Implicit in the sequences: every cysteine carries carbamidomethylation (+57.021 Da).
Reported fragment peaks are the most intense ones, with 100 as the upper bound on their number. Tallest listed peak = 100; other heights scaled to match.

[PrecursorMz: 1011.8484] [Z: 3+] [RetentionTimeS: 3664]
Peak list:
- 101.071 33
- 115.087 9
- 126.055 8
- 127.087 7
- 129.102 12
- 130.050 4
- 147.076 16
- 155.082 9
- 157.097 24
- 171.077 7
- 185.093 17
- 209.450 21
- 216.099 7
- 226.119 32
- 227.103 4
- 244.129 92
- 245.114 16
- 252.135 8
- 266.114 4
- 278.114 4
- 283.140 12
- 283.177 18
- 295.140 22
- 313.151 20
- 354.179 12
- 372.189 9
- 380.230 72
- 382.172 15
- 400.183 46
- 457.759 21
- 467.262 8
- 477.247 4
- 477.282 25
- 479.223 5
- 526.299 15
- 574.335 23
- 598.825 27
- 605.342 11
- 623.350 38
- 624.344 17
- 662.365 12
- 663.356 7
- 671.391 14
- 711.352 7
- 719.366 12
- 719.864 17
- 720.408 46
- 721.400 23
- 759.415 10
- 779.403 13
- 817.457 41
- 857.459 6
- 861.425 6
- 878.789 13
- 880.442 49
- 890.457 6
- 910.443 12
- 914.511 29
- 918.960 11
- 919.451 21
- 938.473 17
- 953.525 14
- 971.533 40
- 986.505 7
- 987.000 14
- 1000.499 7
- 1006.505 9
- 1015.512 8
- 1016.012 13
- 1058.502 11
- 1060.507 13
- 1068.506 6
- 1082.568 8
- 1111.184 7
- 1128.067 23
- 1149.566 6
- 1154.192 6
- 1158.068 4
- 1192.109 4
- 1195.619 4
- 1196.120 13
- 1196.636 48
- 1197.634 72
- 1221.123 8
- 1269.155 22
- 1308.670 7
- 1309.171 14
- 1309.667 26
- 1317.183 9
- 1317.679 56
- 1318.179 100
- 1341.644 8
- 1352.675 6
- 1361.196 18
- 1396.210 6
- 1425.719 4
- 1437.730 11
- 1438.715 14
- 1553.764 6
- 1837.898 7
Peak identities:
147.076: y1 +Q
244.129: y2 +P
526.299: y5 +PGK
623.350: y6 +P
720.408: y7 +P
817.457: y8 +P
914.511: y9 +P
457.759: y9++
971.533: y10 +G
1196.636: y12 +PQ
598.825: y12++
663.356: y13++ +Q(+0.98)
1553.764: y16 +GGN
938.473: y19++ +PPQ
987.000: y20++ +P
1015.512: y21++ +G
1128.067: y23++ +PQ
1192.109: y24++ +K
1269.155: y26++ +PG
1317.679: y27++ +P
1361.196: y28++ +S
185.093: b2 +SP
313.151: b3 +Q
400.183: b4 +S
779.403: b8
1837.898: b19
919.451: b19++
1060.507: b22++ +PQG
130.050: y1-NH3
226.119: y2-H2O
227.103: y2-NH3
1082.568: y11-NH3
1308.670: y13-NH3
1309.171: y27-NH3++
295.140: b3-H2O
382.172: b4-H2O
479.223: b5-H2O
986.505: b10-H2O
910.443: b19-H2O++
157.097: a2
372.189: a4
127.087: internal-PG-CO
155.082: internal-PG
216.099: internal-QS
252.135: internal-PPG
283.140: internal-PQG
283.177: internal-PGK
380.230: internal-PPGK
477.247: internal-PQGPP
477.282: internal-PPGKP
574.335: internal-PPPPGK
605.342: internal-PPGKPQ
101.071: immonium Q
1016.012: y21++ isotope
1309.667: y27-NH3++ isotope
1318.179: y27++ isotope
Interpretation: SPQSPPGKPQGPPPQGGNQ(+0.98)PQGPPPPPGKPQ 0.65; alternatively SPQSPPGKPQGPPPQGGN(+0.98)QPQGPPPPPGKPQ 0.30
Source protein: Basic salivary proline-rich protein 1 (PRB1, P04280)
Location: 272-302
Species: Homo sapiens
Measured neutral mass: 3032.523 Da

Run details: The sample was obtained from Homo sapiens. Recorded for this sample: material: stimulated saliva; extract: LysC and trypsin digest; method: nano-LC C18 reversed phase, Q Exactive HF, top12 DDA HCD. Fragmented using HCD.